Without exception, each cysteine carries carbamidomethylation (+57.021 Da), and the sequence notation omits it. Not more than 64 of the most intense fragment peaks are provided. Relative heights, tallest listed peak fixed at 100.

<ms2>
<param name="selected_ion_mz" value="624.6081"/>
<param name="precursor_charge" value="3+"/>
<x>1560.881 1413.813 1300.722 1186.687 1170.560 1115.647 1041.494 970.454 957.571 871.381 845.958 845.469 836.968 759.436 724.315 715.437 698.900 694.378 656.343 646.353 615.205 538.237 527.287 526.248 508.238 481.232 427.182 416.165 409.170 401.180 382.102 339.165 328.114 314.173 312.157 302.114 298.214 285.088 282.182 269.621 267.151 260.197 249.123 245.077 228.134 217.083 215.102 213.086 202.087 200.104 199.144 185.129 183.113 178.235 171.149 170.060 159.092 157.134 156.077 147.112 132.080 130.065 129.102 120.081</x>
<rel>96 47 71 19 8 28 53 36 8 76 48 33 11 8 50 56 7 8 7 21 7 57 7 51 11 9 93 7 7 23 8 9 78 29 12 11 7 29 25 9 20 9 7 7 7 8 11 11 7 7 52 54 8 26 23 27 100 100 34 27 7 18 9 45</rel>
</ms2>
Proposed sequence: WDNTDAQAVFWHSSAH
Certainty: 99%
Formula: C84H110N24O26
Theoretical neutral mass: 1870.8023 Da
Backbone bonds with an ion: 8 of 15
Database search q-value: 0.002
Peptide ends: one end was not made by the enzyme
Fragment matches: 120.081 = imm F; 156.077 = y1; 159.092 = imm W; 269.621 = y5^2; 302.114 = b2; 401.180 = y4; 538.237 = y5; 615.205 = b5-17; 724.315 = y6; 871.381 = y7; 970.454 = y8; 1041.494 = y9

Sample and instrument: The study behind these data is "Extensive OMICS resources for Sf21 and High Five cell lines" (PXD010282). Organisms in this study: Spodoptera frugiperda and Trichoplusia ni. The sample: strain: High Five; material: cells; extract: tryptic peptides, high pH reversed-phase prefractionated; method: MaxQuant Andromeda peak list, HCD FTMS. Peptides were generated by digestion with trypsin. The software merged each recognised isotope cluster into one peak at charge 1.